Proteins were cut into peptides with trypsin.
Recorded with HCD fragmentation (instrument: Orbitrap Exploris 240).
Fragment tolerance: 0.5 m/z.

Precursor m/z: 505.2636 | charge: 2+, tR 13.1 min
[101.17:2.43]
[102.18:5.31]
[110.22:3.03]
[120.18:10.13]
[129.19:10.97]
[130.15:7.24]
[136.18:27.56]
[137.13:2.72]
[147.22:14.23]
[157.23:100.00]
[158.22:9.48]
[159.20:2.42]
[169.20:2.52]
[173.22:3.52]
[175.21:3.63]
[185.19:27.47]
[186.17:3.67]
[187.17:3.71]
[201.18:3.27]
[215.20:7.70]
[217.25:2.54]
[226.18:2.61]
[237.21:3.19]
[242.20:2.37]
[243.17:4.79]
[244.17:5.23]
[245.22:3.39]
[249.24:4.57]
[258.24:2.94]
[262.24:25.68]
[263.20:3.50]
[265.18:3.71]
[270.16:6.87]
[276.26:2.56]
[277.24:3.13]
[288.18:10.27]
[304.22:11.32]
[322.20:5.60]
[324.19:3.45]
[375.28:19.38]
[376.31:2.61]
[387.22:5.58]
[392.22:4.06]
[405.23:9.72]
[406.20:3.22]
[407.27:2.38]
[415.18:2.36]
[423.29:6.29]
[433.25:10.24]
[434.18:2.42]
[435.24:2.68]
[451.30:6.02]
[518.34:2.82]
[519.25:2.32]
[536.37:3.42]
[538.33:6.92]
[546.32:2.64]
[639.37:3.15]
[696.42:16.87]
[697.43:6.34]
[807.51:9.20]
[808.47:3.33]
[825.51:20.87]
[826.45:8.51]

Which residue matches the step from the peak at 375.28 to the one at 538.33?
The distance between the peaks is 163.05, which fits the residue mass of tyrosine (Y), 163.06.

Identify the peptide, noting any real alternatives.
ALEGTYIDK 99%

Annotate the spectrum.
| m/z | ion |
|---|---|
| 147.22 | y1 +K |
| 262.24 | y2 +D |
| 375.28 | y3 +I |
| 538.33 | y4 +Y |
| 639.37 | y5 +T |
| 696.42 | y6 +G |
| 825.51 | y7 +E |
| 185.19 | b2 +AL |
| 129.19 | y1-18 |
| 244.17 | y2-18 |
| 807.51 | y7-18 |
| 157.23 | a2 |
| 136.18 | Imm-Y |
| 376.31 | y3 M+1 |
| 697.43 | y6 M+1 |
| 826.45 | y7 M+1 |

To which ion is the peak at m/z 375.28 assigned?
m/z 375.28 is due to y3, that is, the last 3 residues (IDK), charge 1+.